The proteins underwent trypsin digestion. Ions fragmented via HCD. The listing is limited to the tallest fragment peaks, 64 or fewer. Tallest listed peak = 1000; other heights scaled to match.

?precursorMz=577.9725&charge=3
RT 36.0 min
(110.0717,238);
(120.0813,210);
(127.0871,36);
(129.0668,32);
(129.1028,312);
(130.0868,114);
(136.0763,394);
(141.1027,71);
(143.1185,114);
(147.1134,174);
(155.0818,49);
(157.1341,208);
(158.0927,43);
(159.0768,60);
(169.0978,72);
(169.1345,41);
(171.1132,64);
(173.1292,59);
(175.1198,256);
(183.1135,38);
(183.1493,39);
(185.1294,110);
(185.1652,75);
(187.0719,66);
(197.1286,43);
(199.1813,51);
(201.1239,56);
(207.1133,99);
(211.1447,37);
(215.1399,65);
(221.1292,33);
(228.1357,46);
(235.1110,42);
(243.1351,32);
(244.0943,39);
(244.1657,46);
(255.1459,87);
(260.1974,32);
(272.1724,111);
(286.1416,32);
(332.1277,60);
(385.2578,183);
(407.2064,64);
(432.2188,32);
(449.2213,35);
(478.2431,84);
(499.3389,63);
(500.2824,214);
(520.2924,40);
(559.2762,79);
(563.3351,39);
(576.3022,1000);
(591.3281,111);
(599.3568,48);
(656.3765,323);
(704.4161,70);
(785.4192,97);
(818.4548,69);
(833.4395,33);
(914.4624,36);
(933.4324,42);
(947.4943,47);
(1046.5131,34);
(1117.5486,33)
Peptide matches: {"APTHAILNEEGVDLPR": "leaning, 75%", "APTHALLNEEGVDLPR": "doubtful, 20%"}
These differ only by I and L, which have the same mass.
Fragment matches for the leading candidate:
- H immonium, 110.07
- a2, 141.10
- y1-NH3, 158.09
- b2, 169.10
- y1, 175.12
- y2-NH3, 255.15
- y2, 272.17
- internal EGV, 286.14
- y3, 385.26
- b4, 407.21
- y8-NH3^2, 449.22
- b5, 478.24
- y4, 500.28
- internal PTHAI, 520.29
- a6, 563.34
- b6, 591.33
- y5, 599.36
- y6, 656.38
- b7, 704.42
- y7, 785.42
- b8, 818.45
- y8, 914.46
- b9, 947.49